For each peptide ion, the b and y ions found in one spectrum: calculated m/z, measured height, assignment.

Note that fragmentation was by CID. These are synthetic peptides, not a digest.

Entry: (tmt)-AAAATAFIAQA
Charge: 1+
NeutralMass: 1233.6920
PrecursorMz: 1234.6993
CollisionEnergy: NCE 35
ions:
  372.244: 40  # b2
  443.282: 100  # b3
  514.319: 150  # b4
  615.366: 240  # b5
  686.403: 490  # b6
  833.472: 1000  # b7
  946.556: 980  # b8
  1017.593: 700  # b9
  1145.652: 540  # b10

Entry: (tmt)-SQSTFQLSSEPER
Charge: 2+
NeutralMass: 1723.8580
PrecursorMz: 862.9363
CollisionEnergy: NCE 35
ions:
  317.202: 177  # b1
  401.214: 961  # y3
  409.206: 20  # y7++
  445.261: 255  # b2
  473.235: 137  # y8++
  530.257: 118  # y4
  532.293: 255  # b3
  546.770: 59  # y9++
  597.293: 59  # y10++
  617.289: 216  # y5
  633.341: 314  # b4
  640.810: 59  # y11++
  704.321: 490  # y6
  704.839: 235  # y12++
  780.409: 431  # b5
  817.405: 451  # y7
  908.468: 608  # b6
  945.464: 235  # y8
  1021.552: 549  # b7
  1092.532: 373  # y9
  1108.584: 274  # b8
  1193.580: 235  # y10
  1195.616: 177  # b9
  1280.612: 431  # y11
  1324.658: 1000  # b10
  1408.670: 216  # y12
  1550.754: 373  # b12

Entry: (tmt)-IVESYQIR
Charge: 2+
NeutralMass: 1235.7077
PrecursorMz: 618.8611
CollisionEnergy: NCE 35
ions:
  175.119: 15  # y1
  288.203: 15  # y2
  343.254: 277  # b1
  416.262: 62  # y3
  442.323: 154  # b2
  571.365: 446  # b3
  579.325: 46  # y4
  658.397: 185  # b4
  666.357: 461  # y5
  795.400: 169  # y6
  821.461: 138  # b5
  894.468: 1000  # y7
  949.519: 446  # b6
  1062.603: 231  # b7

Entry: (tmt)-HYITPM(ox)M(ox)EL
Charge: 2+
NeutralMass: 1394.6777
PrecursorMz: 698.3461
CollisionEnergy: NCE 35
ions:
  367.229: 40  # b1
  408.180: 50  # y3
  494.760: 60  # b6++
  530.292: 90  # b2
  555.215: 30  # y4
  568.278: 90  # b7++
  632.799: 620  # b8++
  643.377: 570  # b3
  652.268: 720  # y5
  744.424: 1000  # b4
  753.316: 390  # y6
  866.400: 20  # y7
  988.512: 100  # b6
  1029.463: 30  # y8
  1135.548: 10  # b7

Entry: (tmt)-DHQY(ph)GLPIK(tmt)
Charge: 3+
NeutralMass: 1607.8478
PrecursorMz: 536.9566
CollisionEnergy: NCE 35
ions:
  293.710: 310  # y3++
  305.661: 20  # b3++
  376.276: 160  # y1
  427.176: 80  # b4++
  455.687: 500  # b5++
  482.256: 50  # b2
  489.360: 80  # y2
  512.229: 1000  # b6++
  560.755: 10  # b7++
  564.307: 30  # y7++
  586.413: 700  # y3
  617.297: 30  # b8++
  756.518: 20  # y5
  910.366: 10  # b5
  1023.450: 110  # b6

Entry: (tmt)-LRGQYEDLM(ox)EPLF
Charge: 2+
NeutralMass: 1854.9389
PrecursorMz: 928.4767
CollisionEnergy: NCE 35
ions:
  376.223: 174  # y3
  546.288: 348  # b7++
  602.830: 87  # b8++
  676.348: 174  # b9++
  684.435: 43  # b4
  740.869: 348  # b10++
  757.353: 304  # y12++
  765.385: 43  # y6
  789.395: 304  # b11++
  845.937: 1000  # b12++
  847.499: 391  # b5
  976.541: 130  # b6
  1091.568: 522  # b7
  1204.652: 87  # b8
  1351.688: 87  # b9
  1480.730: 217  # b10

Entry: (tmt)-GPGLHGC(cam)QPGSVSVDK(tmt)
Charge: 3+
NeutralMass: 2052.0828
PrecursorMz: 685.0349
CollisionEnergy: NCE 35
ions:
  287.192: 10  # b1
  346.208: 90  # b5++
  374.719: 90  # b6++
  376.276: 270  # y1
  432.255: 10  # y6++
  441.266: 100  # b3
  454.734: 230  # b7++
  491.303: 290  # y2
  509.293: 360  # y8++
  518.763: 1000  # b8++
  554.350: 200  # b4
  567.290: 30  # b9++
  573.322: 30  # y9++
  590.371: 180  # y3
  595.801: 310  # b10++
  639.317: 200  # b11++
  653.337: 70  # y10++
  677.403: 390  # y4
  688.851: 30  # b12++
  691.409: 140  # b5
  732.367: 140  # b13++
  748.430: 70  # b6
  750.377: 90  # y12++
  776.472: 210  # y5
  781.901: 60  # b14++
  839.414: 180  # b15++
  863.504: 120  # y6
  908.461: 80  # b7
  920.525: 80  # y7
  1017.578: 540  # y8
  1036.520: 290  # b8
  1145.636: 10  # y9
  1362.688: 10  # y11

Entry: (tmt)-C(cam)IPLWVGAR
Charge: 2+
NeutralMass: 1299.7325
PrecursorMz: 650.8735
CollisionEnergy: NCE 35
ions:
  303.178: 40  # y3
  390.201: 570  # b1
  402.246: 50  # y4
  456.277: 10  # y8++
  503.285: 500  # b2
  588.325: 50  # y5
  600.338: 110  # b3
  701.409: 30  # y6
  713.422: 300  # b4
  798.462: 1000  # y7
  899.501: 240  # b5
  911.546: 330  # y8
  998.569: 210  # b6
  1055.591: 70  # b7
  1126.628: 120  # b8

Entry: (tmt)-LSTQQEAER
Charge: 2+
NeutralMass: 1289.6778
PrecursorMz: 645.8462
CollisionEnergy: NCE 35
ions:
  252.624: 60  # y4++
  304.162: 50  # y2
  316.654: 30  # y5++
  343.254: 420  # b1
  375.199: 570  # y3
  430.286: 250  # b2
  431.207: 40  # y7++
  504.241: 80  # y4
  531.334: 200  # b3
  659.393: 410  # b4
  760.358: 130  # y6
  787.451: 330  # b5
  861.406: 240  # y7
  916.494: 980  # b6
  948.438: 1000  # y8
  987.531: 290  # b7
  1116.573: 890  # b8

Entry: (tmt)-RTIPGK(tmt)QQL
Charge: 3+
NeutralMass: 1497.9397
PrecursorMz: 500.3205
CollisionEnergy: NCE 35
ions:
  193.639: 125  # b1++
  244.163: 312  # b2++
  300.705: 188  # b3++
  386.271: 125  # b1
  450.279: 1000  # y6++
  487.319: 125  # b2
  556.371: 500  # b6++
  557.345: 62  # y8++
  600.403: 250  # b3
  620.401: 437  # b7++
  684.430: 375  # b8++
  745.477: 62  # y4
  802.498: 62  # y5
  899.551: 312  # y6
  1012.635: 125  # y7